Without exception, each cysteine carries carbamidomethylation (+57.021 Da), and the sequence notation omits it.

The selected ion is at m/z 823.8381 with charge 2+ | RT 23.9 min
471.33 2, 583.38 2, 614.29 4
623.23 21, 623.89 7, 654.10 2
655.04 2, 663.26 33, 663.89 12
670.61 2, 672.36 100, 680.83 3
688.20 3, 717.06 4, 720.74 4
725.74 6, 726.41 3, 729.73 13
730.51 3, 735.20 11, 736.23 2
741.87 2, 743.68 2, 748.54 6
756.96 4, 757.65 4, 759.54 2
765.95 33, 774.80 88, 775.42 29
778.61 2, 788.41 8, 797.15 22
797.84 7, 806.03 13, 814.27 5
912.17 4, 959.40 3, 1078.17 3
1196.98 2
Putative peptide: STDPGTEGS[Phospho]PS[Phospho]PVKK
Confidence: 90%
PTMs: phosphorylation on S9 and phosphorylation on S11 | Backbone bonds with an ion: 5 of 14 | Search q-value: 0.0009 | From protein: Zinc finger protein 646 (Zfp646, Q6NV66) | Taxon: Mus musculus | Neutral mass: 1645.662 Da | Stretches of unproven order: S1-T2, P4-E7, G8-S9, P10-S11, P12-K15
Peak annotations:
672.36	y12++
774.80	precursor-H3PO4++
663.26	y12-H2O++
623.23	y12-H3PO4++
729.73	y13++
735.20	y6+
814.27	b9-H3PO4+
912.17	b9+
680.83	y13-H3PO4++
959.40	y8+
1078.17	b11-H3PO4+
688.20	b7+
471.33	y4+
736.23	y6+ isotope

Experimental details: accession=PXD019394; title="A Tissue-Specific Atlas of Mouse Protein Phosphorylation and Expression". The sample under study is from Mus musculus. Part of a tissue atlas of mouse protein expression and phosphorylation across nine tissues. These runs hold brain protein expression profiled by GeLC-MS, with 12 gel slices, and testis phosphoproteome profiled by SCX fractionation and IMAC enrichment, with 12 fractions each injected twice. The sample: run type: fraction series; material: testis; extract: phosphopeptides, SCX-IMAC enrichment; fraction: 6. Proteolytic enzyme: trypsin. Recorded with CID fragmentation (instrument: LTQ Orbitrap). Fragment masses are of low resolution, good to about 0.5 m/z.